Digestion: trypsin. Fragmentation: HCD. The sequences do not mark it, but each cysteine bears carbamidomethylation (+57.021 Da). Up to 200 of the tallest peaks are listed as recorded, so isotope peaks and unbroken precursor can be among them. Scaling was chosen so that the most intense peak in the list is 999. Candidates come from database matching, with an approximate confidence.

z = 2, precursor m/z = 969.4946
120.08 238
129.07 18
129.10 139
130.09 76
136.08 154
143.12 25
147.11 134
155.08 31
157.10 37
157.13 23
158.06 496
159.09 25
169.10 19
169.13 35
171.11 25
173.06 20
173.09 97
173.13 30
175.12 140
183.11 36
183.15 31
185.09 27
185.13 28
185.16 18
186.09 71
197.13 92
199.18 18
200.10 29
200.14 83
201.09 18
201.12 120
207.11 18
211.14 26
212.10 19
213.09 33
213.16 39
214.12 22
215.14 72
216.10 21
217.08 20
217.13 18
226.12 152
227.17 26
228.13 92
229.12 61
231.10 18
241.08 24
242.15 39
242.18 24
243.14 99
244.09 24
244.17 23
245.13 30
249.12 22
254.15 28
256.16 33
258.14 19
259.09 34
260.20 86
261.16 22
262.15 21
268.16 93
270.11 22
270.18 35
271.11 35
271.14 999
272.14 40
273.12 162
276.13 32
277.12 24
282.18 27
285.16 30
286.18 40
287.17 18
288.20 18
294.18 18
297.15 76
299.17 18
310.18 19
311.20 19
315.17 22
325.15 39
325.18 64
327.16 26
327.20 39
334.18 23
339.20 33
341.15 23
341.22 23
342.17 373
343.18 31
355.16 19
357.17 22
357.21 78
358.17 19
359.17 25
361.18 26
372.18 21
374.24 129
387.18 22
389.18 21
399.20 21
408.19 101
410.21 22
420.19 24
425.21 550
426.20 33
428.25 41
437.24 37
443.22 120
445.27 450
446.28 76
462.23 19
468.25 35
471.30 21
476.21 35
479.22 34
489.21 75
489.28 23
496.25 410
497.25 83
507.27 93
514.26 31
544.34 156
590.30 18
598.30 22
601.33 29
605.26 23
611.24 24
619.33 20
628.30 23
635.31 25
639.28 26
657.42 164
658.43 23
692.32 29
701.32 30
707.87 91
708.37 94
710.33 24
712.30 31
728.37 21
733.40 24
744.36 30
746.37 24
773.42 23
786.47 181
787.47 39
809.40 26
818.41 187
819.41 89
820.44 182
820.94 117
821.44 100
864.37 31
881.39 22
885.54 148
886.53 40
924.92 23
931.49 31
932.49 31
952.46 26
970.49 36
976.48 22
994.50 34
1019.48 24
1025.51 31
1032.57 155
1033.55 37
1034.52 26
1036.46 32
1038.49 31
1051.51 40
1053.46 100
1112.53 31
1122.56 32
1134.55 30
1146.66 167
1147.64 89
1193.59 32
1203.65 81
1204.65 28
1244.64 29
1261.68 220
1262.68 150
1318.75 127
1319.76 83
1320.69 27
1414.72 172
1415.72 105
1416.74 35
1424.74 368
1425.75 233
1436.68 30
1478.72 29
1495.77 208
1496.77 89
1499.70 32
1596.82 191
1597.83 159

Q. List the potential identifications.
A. [Carbamyl]-NLATAYDNFVELVANLK (confidence 99%)

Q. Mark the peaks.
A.
  147.11 y1 +K
  260.20 y2 +L
  374.24 y3 +N
  445.27 y4 +A
  544.34 y5 +V
  657.42 y6 +L
  786.47 y7 +E
  885.54 y8 +V
  1146.66 y10 +NF
  1261.68 y11 +D
  1424.74 y12 +Y
  1495.77 y13 +A
  1596.82 y14 +T
  158.06 b1 +[Carbamyl]-N
  271.14 b2 +L
  342.17 b3 +A
  443.22 b4 +T
  514.26 b5 +A
  1053.46 b9
  129.10 y1-H2O
  130.09 y1-NH3
  242.18 y2-H2O
  357.21 y3-NH3
  428.25 y4-NH3
  1244.64 y11-NH3
  325.15 b3-NH3
  425.21 b4-H2O
  496.25 b5-H2O
  243.14 a2
  143.12 int VA-CO
  155.08 int AT-H2O
  157.13 int LA-CO
  171.11 int VA
  173.09 int AT
  185.13 int LA
  185.16 int LV-CO
  186.09 int AN
  200.14 int NL-CO
  201.12 int VE-CO
  213.16 int LV
  228.13 int NL
  229.12 int VE
  268.16 int LAT-H2O
  285.16 int VAN
  286.18 int LAT
  299.17 int ANL
  361.18 int NFV
  476.21 int DNFV
  120.08 imm. F
  136.08 imm. Y
  272.14 b2 isotope
  343.18 b3 isotope
  446.28 y4 isotope
  497.25 b5-H2O isotope
  658.43 y6 isotope
  787.47 y7 isotope
  1262.68 y11 isotope
  1425.75 y12 isotope
  1496.77 y13 isotope
  1597.83 y14 isotope

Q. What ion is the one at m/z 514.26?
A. m/z 514.26 = b5; the first 5 residues (NLATA), charge 1+.

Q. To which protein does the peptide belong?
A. Programmed cell death 6-interacting protein (PDCD6IP, Q8WUM4), residues 655 to 671.

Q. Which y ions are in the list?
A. y1, y2, y3, y4, y5, y6, y7, y8, y10, y11, y12, y13 and y14.

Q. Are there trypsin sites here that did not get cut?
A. None were missed.